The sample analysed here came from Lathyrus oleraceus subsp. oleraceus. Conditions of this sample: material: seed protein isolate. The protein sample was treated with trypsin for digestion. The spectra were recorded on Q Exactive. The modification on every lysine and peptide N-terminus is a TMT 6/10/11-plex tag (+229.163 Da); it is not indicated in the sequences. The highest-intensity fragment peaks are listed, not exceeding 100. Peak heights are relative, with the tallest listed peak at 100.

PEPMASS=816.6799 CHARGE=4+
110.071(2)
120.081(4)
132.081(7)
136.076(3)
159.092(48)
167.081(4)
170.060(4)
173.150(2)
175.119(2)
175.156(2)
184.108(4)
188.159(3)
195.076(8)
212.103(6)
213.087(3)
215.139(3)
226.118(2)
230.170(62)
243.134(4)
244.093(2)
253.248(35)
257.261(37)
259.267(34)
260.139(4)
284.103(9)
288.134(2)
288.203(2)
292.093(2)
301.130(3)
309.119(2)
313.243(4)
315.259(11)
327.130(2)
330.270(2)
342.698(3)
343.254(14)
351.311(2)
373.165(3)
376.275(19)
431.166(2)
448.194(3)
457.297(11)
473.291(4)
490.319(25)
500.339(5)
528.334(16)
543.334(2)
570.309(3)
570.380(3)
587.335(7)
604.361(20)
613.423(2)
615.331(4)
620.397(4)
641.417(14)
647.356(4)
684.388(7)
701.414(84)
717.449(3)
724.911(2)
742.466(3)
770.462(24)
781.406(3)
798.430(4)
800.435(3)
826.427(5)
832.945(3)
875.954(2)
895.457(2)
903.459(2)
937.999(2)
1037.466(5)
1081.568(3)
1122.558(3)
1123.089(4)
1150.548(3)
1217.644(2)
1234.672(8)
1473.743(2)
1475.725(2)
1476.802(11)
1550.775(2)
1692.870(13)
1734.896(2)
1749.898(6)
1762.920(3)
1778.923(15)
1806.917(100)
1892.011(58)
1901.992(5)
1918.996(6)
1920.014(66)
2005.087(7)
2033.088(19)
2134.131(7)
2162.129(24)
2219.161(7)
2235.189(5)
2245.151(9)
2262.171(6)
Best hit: LNALEPD(-h2o)NRIESEGGLIETWNPNNK (high)
Modified residues: dehydration on D7 | Calculated mass: 3262.6988 Da | Mass error: -2.5 ppm | Matched intensity: 75% | Bonds covered: 17 of 24 | Source protein: Legumin A2 (LEGA2, P15838) | Organism: Pisum sativum | Measured neutral mass: 3262.690 Da | Residues whose order the peaks leave open: P6-R9, I10-E11, S12-E13, T19-N21
Ions assigned: 1806.917 [b15], 701.414 [y4], 1920.014 [b16], 230.170 [cleaved tag], 1892.011 [a16], 159.092 [imm(W)], 490.319 [y2], 2162.129 [b18], 770.462 [b5], 604.361 [y3], 376.275 [y1], 2033.088 [b17], 528.334 [b3], 1778.923 [a15], 343.254 [b1], 641.417 [b4], 1692.870 [b13], 457.297 [b2], 315.259 [a1], 1476.802 [b11], 2245.151 [b19-H2O], 195.076 [internal-PD(-h2o)], 1234.672 [b9], 587.335 [y3-NH3], 2005.087 [a17], 684.388 [y4-NH3], 2134.131 [a18], 212.103 [internal-NP], 1749.898 [b14], 500.339 [a3], 1901.992 [b16-H2O], 243.134 [internal-LE], 1123.089 [b19-H2O++], 260.139 [internal-TW-CO], 798.430 [y5-NH3], 167.081 [internal-PD(-h2o)-CO], 473.291 [y2-NH3], 184.108 [internal-NP-CO], 1081.568 [b18++], 301.130 [internal-WN], 742.466 [a5], 342.698 [y4-NH3++], 215.139 [internal-LE-CO], 1217.644 [b9-NH3], 288.134 [internal-TW], 613.423 [a4], 895.457 [b15-NH3++], 244.093 [internal-EGG], 309.119 [internal-PD(-h2o)N]